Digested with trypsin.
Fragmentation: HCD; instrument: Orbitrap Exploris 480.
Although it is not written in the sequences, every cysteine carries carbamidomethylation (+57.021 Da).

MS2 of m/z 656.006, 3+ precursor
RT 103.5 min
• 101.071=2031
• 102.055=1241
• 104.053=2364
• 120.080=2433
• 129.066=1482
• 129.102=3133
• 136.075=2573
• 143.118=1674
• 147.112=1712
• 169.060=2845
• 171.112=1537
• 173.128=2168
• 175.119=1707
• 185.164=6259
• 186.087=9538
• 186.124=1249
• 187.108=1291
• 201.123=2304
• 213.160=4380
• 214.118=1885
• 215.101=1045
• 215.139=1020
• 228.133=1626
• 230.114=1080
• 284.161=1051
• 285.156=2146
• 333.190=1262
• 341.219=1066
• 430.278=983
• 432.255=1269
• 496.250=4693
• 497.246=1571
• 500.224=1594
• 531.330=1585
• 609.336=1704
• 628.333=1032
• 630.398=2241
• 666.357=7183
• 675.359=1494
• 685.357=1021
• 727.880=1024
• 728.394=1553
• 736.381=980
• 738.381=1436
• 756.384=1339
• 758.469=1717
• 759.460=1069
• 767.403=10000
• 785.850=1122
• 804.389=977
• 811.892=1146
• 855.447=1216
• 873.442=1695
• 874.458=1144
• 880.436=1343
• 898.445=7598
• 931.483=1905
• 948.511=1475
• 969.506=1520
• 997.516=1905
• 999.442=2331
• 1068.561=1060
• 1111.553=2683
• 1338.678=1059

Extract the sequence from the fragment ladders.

The neutral mass of the precursor (m/z 656.006, 3+) is 1964.996 Da.

Reading the y ions from the C-terminus, with water plus a proton (19.018) as the start:
y1 175.119: +156.101 = R
y3 333.190: +158.071 = a gap that fits A + S, or G + T (order open)
y4 496.250: +163.060 = Y
y5 609.336: +113.086 = L/I
y6 666.357: +57.021 = G
y7 767.403: +101.046 = T
y8 898.445: +131.042 = M
y9 997.516: +99.071 = V
y10 1111.553: +114.037 = N
y 1338.678: +227.125 = a gap that fits A + R, or L/I + N, or Q + V (order open)
From the last y ion to the intact peptide (MH+): 627.33 = an unresolved gap

The b series is read from the N-terminus and starts from a proton (1.007):
b2 186.087: +185.080 = a gap that fits A + N, or G + Q (order open)
b3 285.156: +99.069 = V
b 628.333: +343.177 = an unresolved gap
b 685.357: +57.024 = G
b 756.384: +71.027 = A
b 855.447: +99.063 = V
b 969.506: +114.059 = N
b 1068.561: +99.055 = V

So far the sequence reads <185.080>V<343.177>GAVNVMTGLY<158.071>R, with masses in place of the unread parts. Read L as L or I.

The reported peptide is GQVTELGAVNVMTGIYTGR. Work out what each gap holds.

185.080 Da is GQ, whose residues add up to 185.080.
343.177 Da is TEL, whose residues add up to 343.174.
158.071 Da is TG, whose residues add up to 158.069.
Calculated mass 1964.999 Da; observed 1964.996 Da.

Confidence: very strong
Peak identities:
imm(Q)	101.071
imm(E)	102.055
imm(M)	104.053
internal GA	129.066
imm(Y)	136.075
internal LG-CO	143.118
b2-NH3	169.060
internal LG	171.112
internal VT-CO	173.128
y1	175.119
b2	186.087
internal VN-CO	186.124
internal VT	201.123
internal VN	214.118
internal QV	228.133
b3	285.156
y3	333.190
internal LGAV	341.219
y4	496.250
y5	609.336
b6	628.333
y6	666.357
b7	685.357
a8	728.394
b8-H2O	738.381
b8	756.384
y7	767.403
b9	855.447
y8-H2O	880.436
y8	898.445
b10	969.506
y9	997.516
b11	1068.561
y10	1111.553
y13	1338.678